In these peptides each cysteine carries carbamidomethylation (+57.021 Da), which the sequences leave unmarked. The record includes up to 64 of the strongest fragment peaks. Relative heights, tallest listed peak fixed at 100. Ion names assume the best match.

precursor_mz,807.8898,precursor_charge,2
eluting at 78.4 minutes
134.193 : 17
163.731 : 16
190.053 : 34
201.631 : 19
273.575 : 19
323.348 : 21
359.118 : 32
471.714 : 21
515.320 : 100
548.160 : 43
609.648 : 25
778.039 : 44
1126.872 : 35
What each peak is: 190.053 [b1]; 359.118 [int(DQD)]; 515.320 [y5]; 548.160 [b4]
Sequence: (ac)-M(ox)DQDLYIYPGITK
Chance of being right: 0.90
PTMs: acetylation on the N-terminus and oxidation on M1
Formula: C73H111N15O24S
Cleavages seen: 3 of 12
Source protein: Uncharacterized protein (GSPATT00011501001, A0CYN3)
Residues: 1-13
Taxon: Paramecium tetraurelia
Stretches of unproven order: D2-D4, L5-Y8, P9-K13

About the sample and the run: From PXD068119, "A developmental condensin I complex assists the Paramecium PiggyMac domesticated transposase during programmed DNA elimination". Organism of origin: Paramecium tetraurelia. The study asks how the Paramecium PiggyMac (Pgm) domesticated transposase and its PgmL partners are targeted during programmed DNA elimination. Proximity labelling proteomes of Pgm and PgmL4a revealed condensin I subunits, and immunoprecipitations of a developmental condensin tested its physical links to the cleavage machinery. Proximity-labelled proteins separated in gel; plugs destained, reduced (DTT), alkylated (IAA), trypsin digested, ZipTip desalted; nano-LC C18 98-min gradient on Q Exactive Plus, positive mode, Top20 HCD DDA. Digested with trypsin.